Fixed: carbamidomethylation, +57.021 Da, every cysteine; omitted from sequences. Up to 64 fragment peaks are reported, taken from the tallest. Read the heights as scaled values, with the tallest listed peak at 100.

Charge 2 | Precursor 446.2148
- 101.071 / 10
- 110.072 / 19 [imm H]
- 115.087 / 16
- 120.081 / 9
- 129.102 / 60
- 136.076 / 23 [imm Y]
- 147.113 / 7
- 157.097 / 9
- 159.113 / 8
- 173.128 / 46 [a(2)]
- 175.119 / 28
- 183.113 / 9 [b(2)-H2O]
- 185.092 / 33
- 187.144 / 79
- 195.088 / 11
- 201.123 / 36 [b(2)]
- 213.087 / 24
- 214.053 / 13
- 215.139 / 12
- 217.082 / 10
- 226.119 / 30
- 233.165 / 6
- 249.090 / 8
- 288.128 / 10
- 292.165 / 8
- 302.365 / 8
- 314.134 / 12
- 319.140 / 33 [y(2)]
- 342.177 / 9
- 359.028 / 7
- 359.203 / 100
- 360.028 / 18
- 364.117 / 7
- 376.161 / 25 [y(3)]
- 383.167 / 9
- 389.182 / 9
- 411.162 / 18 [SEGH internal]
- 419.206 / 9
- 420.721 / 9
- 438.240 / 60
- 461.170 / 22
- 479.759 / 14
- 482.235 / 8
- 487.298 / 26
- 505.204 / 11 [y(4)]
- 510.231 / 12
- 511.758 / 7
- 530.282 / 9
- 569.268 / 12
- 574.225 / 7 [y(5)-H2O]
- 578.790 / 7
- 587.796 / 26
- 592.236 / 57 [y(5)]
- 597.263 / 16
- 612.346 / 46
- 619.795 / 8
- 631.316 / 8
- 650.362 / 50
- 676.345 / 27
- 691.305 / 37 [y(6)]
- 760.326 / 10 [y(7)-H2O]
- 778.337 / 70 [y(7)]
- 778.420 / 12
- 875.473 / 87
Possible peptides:
  ISVSEGHY: secure
Monoisotopic mass: 890.4134 Da
Share of listed intensity explained: 28%
Backbone bonds with an ion: 6 of 7
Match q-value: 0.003
Precursor neutral mass: 890.415 Da
Termini: one end was not made by the enzyme
Order taken from the database: H7-Y8

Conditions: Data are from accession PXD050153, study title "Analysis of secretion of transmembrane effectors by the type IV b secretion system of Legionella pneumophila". Organism: Legionella pneumophila. The study asks how transmembrane-domain effectors of Legionella pneumophila are secreted by the type IVb (Dot/Icm) secretion system. Bacterial crude membranes were separated on a sucrose density gradient into 12 fractions, and fractions were analysed by in-gel digestion and LC-MS/MS to profile effector localisation. Some inner membrane samples were urea-extracted before analysis. Proteins were digested with trypsin. The mass spectrometer used was Q Exactive, with HCD as the fragmentation method.